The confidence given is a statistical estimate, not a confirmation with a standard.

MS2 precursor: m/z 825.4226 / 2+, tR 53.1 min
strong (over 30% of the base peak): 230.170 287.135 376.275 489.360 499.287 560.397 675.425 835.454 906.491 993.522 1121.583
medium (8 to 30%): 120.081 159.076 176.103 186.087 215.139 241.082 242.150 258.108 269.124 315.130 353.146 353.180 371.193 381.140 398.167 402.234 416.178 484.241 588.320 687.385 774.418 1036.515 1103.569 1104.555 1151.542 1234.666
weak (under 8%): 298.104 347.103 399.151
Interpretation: TGQELQSAC[Carbamidomethyl]DALK[TMT6plex] (prob. 99%)
PTMs: carbamidomethylation on C9 and a TMT 6/10/11-plex tag on K13
Molecular formula: C65[13C]4H117N18[15N]O25S
Precursor error: +0.8 ppm
Explained intensity: 80%
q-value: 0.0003
Source protein: Golgin subfamily B member 1 (GOLGB1, Q14789)
Annotated peaks: y1 (376.275) | y2 (489.360) | y3 (560.397) | y4 (675.425) | y5 (835.454) | y6 (906.491) | y7 (993.522) | y8 (1121.583) | y9 (1234.666) | b2 (159.076) | b3 (287.135) | b4 (416.178) | y8-H2O (1103.569) | y8-NH3 (1104.555) | b3-H2O (269.124) | b4-H2O (398.167) | b4-NH3 (399.151) | internal-GQ (186.087) | internal-LQ (242.150) | internal-QE (258.108) | internal-GQE (315.130) | internal-AC[Carbamidomethyl]D (347.103) | internal-QEL-H2O (353.180) | internal-QEL (371.193) | whole tag (230.170)

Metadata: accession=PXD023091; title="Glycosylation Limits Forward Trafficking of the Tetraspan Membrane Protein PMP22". Derived from Homo sapiens. Conditions of this sample: strain: HEK293; material: cell lysate; treatment: anti-myc co-immunoprecipitation (PMP22 bait); extract: anti-myc immunoprecipitate; method: TMT 6-plex, MudPIT LC-MS/MS. The protease used was trypsin. Precursors were fragmented using HCD.